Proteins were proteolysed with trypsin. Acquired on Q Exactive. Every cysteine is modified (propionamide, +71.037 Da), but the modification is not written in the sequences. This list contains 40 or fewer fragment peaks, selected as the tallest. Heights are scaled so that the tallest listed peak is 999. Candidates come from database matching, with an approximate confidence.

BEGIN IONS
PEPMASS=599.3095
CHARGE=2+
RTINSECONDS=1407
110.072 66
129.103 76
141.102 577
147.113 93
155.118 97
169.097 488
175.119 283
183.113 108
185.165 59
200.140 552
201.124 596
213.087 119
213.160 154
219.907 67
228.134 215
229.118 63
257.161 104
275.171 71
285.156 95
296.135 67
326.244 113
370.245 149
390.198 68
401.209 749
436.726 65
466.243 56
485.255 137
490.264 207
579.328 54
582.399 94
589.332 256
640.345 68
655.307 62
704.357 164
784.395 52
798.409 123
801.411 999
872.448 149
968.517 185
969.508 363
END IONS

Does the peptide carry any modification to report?
No, nothing to report.

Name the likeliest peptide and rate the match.
* DIPAPDVGTNAK [very strong, 99%]

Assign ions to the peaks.
y8 (801.411), y8²⁺ (401.209), a2 (201.124), int PA-CO (141.102), y2-H2O (200.140), int PA (169.097), y10 (969.508), y6 (589.332), y5 (490.264), y7 (704.357), y9 (872.448), y10²⁺ (485.255), int PD (213.087), y1 (147.113), y1-H2O (129.103), y9²⁺ (436.726), b2 (229.118)
Further peaks fit a co-eluting peptide: NIGISAHIDAGK/2 at m/z 598.33, with b2 (228.134), y3 (275.171), b3 (285.156), y4 (390.198), y6 (640.345), y8 (798.409), y10 (968.517)